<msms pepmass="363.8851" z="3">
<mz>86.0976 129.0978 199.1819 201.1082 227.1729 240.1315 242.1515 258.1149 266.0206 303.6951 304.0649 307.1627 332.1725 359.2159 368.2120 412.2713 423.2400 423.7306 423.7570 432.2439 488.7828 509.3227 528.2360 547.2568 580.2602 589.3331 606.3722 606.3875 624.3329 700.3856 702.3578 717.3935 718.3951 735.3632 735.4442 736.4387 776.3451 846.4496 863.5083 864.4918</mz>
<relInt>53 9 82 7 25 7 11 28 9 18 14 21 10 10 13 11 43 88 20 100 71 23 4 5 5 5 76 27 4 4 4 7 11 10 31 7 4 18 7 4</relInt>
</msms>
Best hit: IIQEPPHKK (0.99)
Modified residues: none
Chemical formula: C50H84N14O13
Precursor mass error: -0.7 ppm
Matched intensity: 73%
Cleavages seen: 6 of 8
Protein match: Transcription elongation regulator 1 (TCERG1, O14776)
Protein positions: 571-579
Order taken from the database: H7-K9
Fragment matches: y7++ (432.2439), y7-NH3++ (423.7306), a2 (199.1819), y5 (606.3722), y8++ (488.7828), L/I immonium (86.0976), y7-H2O++ (423.2400), b2 (227.1729), y4 (509.3227), y5++ (303.6951), y7-NH3 (846.4496), y6++ (368.2120), y6-NH3 (718.3951), internal-IQ (242.1515), y3 (412.2713), internal-PPH (332.1725), y6-H2O (717.3935)

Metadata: This one is from Homo sapiens. Conditions of this sample: material: induced pluripotent stem cells; strain: 32R1-P32. Proteolytic enzyme: trypsin. What were the spectra measured on? TripleTOF 5600.